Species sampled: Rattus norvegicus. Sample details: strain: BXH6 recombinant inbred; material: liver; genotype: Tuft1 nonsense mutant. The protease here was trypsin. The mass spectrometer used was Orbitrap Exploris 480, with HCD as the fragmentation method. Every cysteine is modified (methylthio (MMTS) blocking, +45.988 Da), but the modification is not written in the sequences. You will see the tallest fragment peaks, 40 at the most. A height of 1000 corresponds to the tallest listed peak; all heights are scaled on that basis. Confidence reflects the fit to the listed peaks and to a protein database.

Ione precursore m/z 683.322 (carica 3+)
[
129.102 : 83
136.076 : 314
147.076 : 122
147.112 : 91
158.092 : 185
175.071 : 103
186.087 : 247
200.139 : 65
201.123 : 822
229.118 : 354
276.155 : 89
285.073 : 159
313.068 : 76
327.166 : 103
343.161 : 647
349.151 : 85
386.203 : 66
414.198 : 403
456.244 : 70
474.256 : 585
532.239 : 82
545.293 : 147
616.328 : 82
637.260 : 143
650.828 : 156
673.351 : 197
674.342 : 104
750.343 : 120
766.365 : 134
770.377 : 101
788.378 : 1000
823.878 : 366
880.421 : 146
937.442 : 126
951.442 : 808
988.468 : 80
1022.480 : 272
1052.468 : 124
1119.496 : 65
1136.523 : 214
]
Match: SSNLDEQQELVERDEEK [high, 90%]
Mods: none
Molecular formula: C82H134N24O37
Bonds covered: 6 of 16
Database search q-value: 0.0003
Observed mass: 2046.944 Da
Fragment ions: y1-18 = 129.102 | a2 = 147.076 | y1 = 147.112 | b2 = 175.071 | y2 = 276.155 | y12^2 = 766.365 | y13^2 = 823.878 | y14^2 = 880.421 | y15^2 = 937.442
Probably co-isolated: DINAYNGAAPTEK/2 at m/z 682.33, with b2 = 229.118 | b3 = 343.161 | b4 = 414.198 | y4 = 474.256 | y5 = 545.293 | y6 = 616.328 | y7 = 673.351